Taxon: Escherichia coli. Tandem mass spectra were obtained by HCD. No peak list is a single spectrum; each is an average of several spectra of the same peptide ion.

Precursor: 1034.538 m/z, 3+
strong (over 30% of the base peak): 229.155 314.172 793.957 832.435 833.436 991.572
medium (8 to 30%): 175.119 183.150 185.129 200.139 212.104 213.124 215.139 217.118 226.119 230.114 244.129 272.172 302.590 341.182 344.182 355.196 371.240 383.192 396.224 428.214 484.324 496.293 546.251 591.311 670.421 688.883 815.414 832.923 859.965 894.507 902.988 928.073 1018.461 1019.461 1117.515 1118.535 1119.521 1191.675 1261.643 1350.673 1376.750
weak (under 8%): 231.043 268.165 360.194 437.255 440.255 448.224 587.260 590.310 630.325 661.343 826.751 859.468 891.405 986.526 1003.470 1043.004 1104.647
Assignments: 175.119 = y1, 268.165 = int. PIG, 272.172 = y2, 355.196 = b4-H2O, 371.240 = y3, 396.224 = int. PIGQ, 437.255 = int. HSVI, 484.324 = y4, 496.293 = y9^2, 670.421 = y6, 688.883 = y13^2, 793.957 = y15^2, 894.507 = y8, 991.572 = y9, 1104.647 = y10, 1191.675 = y11, 1350.673 = b13-H2O, 1376.750 = y13
Best match: TVATDGHRLAVC(+57.02)SM(+15.99)PIGQSLPSHSVIVPR
Confidence: strong, 85%
Mods: carbamidomethylation on C12 and oxidation on M14; Theoretical neutral mass: 3100.5910 Da; Explained intensity: 34%